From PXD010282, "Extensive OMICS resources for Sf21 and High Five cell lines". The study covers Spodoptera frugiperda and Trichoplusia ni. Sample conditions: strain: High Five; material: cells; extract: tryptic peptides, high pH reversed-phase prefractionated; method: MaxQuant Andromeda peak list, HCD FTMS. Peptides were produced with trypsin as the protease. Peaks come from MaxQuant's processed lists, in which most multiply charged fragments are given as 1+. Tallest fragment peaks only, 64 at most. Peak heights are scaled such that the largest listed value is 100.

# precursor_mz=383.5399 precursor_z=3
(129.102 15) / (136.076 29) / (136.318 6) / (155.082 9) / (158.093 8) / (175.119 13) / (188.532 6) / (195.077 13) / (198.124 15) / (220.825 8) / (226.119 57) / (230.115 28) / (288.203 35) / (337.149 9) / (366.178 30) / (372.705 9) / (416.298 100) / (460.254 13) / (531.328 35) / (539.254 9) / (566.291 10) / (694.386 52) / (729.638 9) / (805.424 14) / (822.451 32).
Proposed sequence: TQPQYN(deam)LRK (confidence 0.99)
Molecular formula: C50H81N15O16
Calculated monoisotopic mass: 1147.5986 Da
Precursor mass error: -0.6 ppm
Bond coverage: 5 of 8
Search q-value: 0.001
Interpreted peaks: 416.298: y3, 531.328: y4, 694.386: y5, 822.451: y6, 460.254: y7++, 230.115: b2, 129.102: y1-H2O, 805.424: y6-NH3, 198.124: internal-QP-CO, 226.119: internal-QP, 136.076: imm(Y)